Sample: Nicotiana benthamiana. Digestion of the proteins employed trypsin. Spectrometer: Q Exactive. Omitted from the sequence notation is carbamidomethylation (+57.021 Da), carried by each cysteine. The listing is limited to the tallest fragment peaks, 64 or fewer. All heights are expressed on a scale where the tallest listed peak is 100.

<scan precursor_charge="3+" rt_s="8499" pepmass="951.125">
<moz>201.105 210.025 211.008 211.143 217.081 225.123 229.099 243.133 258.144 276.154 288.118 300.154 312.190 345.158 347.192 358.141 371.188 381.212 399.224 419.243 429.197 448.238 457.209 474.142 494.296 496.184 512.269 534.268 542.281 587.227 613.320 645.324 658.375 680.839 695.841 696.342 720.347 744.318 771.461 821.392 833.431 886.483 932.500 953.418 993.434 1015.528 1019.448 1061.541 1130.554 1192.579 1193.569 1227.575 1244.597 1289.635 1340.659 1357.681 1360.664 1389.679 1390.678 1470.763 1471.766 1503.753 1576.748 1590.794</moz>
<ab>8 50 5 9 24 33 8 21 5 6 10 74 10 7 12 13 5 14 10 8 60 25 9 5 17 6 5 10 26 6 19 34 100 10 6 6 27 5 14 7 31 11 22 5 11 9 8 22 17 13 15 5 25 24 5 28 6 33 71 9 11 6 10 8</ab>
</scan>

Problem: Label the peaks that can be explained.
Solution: 276.154 -> y2 +EK, 347.192 -> y3 +A, 448.238 -> y4 +T, 658.375 -> y6 +PI, 771.461 -> y7 +I, 886.483 -> y8 +D, 1015.528 -> y9 +E, 1130.554 -> y10 +D, 1244.597 -> y11 +N, 1357.681 -> y12 +L, 1470.763 -> y13 +I, 243.133 -> b2 +[+42.0106]-SI, 300.154 -> b3 +G, 429.197 -> b4 +E, 542.281 -> b5 +I, 613.320 -> b6 +A, 258.144 -> y2-H2O, 1227.575 -> y11-NH3, 1340.659 -> y12-NH3, 225.123 -> b2-H2O, 1019.448 -> b9-H2O, 211.143 -> IP internal, 312.190 -> PIT internal, 345.158 -> IAC internal, 474.142 -> NDED internal, 496.184 -> ACTY internal, 512.269 -> PITAE internal, 1471.766 -> y13 iso1

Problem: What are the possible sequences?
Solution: [+42.0106]-SIGEIACTYACLILNDEDIPITAEK - 0.99